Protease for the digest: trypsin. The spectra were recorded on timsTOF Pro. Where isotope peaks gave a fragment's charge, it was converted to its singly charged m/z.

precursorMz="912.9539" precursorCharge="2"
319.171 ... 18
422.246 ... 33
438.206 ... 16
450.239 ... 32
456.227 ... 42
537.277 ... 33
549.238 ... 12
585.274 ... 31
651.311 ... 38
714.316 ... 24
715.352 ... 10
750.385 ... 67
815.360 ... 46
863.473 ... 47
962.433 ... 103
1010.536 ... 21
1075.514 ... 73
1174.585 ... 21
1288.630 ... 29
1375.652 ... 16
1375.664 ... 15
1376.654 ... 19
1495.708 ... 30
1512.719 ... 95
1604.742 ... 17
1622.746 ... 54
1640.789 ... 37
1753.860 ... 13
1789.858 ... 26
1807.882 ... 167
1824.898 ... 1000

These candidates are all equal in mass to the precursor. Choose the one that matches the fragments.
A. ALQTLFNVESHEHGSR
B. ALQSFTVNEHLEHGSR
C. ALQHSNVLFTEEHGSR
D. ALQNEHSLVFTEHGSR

It is C, ALQHSNVLFTEEHGSR. b and y ions matched in the spectrum: 6 for A, 6 for B, 19 for C and 6 for D.

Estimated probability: 99%
Fragment ions:
319.171	y(3)
438.206	internal HSNV
450.239	b(4)
456.227	y(4)
537.277	b(5)
585.274	y(5)
651.311	b(6)
714.316	y(6)
750.385	b(7)
815.360	y(7)
863.473	b(8)
962.433	y(8)
1010.536	b(9)
1075.514	y(9)
1174.585	y(10)
1288.630	y(11)
1375.664	y(12)
1495.708	y(13)-NH3
1512.719	y(13)
1622.746	y(14)-H2O
1640.789	y(14)
1753.860	y(15)
1824.898	precursor